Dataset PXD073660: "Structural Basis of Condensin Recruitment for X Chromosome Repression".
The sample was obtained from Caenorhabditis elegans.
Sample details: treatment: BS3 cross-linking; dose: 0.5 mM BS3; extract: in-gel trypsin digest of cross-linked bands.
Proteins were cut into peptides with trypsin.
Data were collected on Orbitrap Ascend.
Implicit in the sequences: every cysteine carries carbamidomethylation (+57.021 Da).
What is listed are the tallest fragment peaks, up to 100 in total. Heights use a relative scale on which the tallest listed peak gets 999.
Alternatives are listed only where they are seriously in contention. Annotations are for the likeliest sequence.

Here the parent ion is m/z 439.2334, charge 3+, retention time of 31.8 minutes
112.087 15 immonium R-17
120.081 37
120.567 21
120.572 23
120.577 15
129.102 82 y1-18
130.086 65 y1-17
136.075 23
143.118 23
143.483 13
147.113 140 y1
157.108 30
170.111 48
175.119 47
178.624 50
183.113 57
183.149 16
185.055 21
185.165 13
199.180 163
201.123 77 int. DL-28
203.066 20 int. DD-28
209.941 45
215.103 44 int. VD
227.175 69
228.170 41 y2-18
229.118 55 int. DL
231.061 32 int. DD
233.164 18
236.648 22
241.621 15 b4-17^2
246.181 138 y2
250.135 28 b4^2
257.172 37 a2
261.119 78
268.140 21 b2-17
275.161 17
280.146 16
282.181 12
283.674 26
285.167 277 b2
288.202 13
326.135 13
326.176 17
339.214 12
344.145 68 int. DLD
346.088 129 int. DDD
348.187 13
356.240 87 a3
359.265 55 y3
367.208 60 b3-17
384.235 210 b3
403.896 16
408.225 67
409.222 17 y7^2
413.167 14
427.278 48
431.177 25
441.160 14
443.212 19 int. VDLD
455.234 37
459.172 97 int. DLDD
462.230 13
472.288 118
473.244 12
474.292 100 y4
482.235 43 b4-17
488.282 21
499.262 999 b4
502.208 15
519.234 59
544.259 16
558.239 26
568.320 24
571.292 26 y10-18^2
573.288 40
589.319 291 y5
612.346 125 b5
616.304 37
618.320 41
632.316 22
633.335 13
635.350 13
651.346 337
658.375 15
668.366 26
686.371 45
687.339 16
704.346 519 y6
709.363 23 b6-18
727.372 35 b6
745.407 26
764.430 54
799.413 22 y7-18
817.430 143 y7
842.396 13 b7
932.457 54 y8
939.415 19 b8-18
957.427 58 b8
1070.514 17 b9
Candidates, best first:
#1 RQVDLDDDIVK (prob. 0.99)
Explained intensity: 66%; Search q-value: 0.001; Source protein: Condensin complex subunit 1 (dpy-28, Q9U2M1); Position in protein: 189-199; Taxon: Caenorhabditis elegans; Stretches of unproven order: R1-Q2